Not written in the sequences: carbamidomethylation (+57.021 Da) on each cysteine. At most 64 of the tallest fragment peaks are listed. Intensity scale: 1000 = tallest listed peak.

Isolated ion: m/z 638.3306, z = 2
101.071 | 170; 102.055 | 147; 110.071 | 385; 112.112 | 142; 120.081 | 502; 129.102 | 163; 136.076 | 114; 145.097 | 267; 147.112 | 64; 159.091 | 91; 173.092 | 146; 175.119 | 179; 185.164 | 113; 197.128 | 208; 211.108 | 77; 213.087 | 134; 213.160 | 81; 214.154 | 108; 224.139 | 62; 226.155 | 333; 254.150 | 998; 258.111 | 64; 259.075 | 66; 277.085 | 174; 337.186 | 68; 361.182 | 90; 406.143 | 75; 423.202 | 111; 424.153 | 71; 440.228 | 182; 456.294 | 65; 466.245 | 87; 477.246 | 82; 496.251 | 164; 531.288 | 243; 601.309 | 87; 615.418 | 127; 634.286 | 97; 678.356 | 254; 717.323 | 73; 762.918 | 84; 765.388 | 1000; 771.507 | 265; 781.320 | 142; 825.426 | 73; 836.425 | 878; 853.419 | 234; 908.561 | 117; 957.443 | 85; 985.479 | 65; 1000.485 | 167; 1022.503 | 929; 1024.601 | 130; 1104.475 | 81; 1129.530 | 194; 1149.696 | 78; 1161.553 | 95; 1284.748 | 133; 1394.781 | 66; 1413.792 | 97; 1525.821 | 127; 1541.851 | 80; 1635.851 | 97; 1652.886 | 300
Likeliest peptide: [+26.0157]-LNWASFGIGER
Match confidence: fair
Measured neutral mass: 1274.647 Da
Fragment assignments: 765.388: y7, 254.150: b2, 1022.503: y9, 836.425: y8, 120.081: Imm-F, 226.155: a2, 678.356: y6, 531.288: y5, 440.228: b3, 175.119: y1, 102.055: Imm-E, 112.112: a1, 423.202: b3-NH3, 159.091: Imm-W, 361.182: y3

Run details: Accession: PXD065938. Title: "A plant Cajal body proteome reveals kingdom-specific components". The material is from Nicotiana benthamiana. Sample conditions: material: leaf nuclear fractions and isolated Cajal bodies; extract: fluorescence-activated sorted nuclei and particles, crosslink reversed; method: label-free, Orbitrap Exploris 480, top20 HCD; pooled peak list. Digestion protease: trypsin. The software merged each recognised isotope cluster into one peak at charge 1.